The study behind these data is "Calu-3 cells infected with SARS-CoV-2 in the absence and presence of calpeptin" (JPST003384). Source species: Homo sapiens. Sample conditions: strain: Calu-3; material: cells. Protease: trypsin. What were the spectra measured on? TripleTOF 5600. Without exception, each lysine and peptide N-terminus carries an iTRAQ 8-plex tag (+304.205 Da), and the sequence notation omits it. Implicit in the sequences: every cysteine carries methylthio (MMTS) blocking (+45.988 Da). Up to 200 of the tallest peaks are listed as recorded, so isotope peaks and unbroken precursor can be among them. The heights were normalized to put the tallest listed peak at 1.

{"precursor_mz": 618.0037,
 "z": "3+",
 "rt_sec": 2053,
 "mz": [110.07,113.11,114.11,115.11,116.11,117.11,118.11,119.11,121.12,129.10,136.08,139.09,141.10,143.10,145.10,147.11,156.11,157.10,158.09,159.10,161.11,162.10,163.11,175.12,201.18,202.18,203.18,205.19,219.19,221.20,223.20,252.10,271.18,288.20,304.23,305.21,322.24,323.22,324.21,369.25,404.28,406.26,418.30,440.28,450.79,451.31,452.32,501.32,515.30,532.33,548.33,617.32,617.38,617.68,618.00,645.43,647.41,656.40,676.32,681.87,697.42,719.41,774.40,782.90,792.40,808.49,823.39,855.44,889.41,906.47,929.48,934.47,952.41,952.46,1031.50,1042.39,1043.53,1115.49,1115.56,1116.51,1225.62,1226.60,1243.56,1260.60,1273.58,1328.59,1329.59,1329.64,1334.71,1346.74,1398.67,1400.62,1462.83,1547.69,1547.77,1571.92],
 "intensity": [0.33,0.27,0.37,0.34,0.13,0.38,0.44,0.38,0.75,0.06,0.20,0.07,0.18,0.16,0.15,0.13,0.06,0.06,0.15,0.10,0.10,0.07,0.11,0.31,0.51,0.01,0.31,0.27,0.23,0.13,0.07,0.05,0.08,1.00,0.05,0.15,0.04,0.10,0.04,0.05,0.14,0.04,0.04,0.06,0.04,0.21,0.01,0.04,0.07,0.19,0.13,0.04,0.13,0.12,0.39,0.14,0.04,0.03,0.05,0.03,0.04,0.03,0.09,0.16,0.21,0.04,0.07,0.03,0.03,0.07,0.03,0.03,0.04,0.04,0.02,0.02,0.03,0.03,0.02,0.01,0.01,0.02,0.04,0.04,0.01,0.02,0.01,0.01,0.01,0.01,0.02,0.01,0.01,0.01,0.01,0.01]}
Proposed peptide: KYEFGESDLR
Confidence in the match: confident, 99%
Other possibilities: none close
Theoretical neutral mass: 1850.9988 Da
Error: -5.1 ppm
Intensity explained: 51%
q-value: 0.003
Organism: Homo sapiens
Observed mass: 1850.989 Da
Order not shown by the fragments: G5-E6, S7-D8
Peak identities:
* 113.11 = tag reporter
* 114.11 = tag reporter
* 115.11 = tag reporter
* 116.11 = tag reporter
* 117.11 = tag reporter
* 118.11 = tag reporter
* 119.11 = tag reporter
* 121.12 = tag reporter
* 136.08 = immonium Y
* 158.09 = y1-NH3+
* 175.12 = y1+
* 271.18 = y2-NH3+
* 288.20 = y2+
* 305.21 = whole tag
* 369.25 = b1++
* 450.79 = b2++
* 515.30 = b3++
* 618.00 = prec+++
* 676.32 = y6+
* 681.87 = b6++
* 774.40 = b8-NH3++
* 782.90 = b8++
* 823.39 = y7+
* 1115.49 = y9+
* 1547.77 = b8-NH3+